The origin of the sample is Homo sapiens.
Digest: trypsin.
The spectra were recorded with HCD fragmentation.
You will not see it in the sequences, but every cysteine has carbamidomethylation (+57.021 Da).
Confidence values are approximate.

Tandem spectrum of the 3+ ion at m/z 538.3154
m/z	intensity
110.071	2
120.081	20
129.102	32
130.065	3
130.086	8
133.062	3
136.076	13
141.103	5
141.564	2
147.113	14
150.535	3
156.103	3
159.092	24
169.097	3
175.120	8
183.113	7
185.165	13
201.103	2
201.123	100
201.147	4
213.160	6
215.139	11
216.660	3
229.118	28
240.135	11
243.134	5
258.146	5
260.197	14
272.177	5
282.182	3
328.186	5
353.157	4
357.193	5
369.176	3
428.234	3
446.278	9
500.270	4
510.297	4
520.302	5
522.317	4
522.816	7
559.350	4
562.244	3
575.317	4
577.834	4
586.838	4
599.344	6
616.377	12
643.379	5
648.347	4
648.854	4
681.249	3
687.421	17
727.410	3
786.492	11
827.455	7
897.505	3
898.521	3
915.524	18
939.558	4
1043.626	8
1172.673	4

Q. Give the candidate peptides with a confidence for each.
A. DLVLEKEVAGLWIK
Match confidence: 99%

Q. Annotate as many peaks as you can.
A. 129.10 y1-H2O | 130.09 y1-NH3 | 147.11 y1 | 159.09 Imm-W | 185.17 int. LV-CO | 201.12 a2 | 213.16 int. LV | 215.14 int. LE-CO | 229.12 b2 | 240.14 int. EK-H2O | 243.13 int. LE | 258.15 int. EK | 260.20 y2 | 328.19 b3 | 357.19 int. GLW | 446.28 y3 | 500.27 int. LEKE | 522.32 y9^2+ | 559.35 y4 | 577.83 y10-H2O^2+ | 586.84 y10^2+ | 616.38 y5 | 643.38 y11^2+ | 687.42 y6 | 786.49 y7 | 827.46 b7 | 897.51 y8-H2O | 915.52 y8 | 1043.63 y9 | 1172.67 y10

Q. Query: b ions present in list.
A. b2, b3 and b7.

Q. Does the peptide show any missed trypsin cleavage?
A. Yes; the enzyme missed 1, after K6.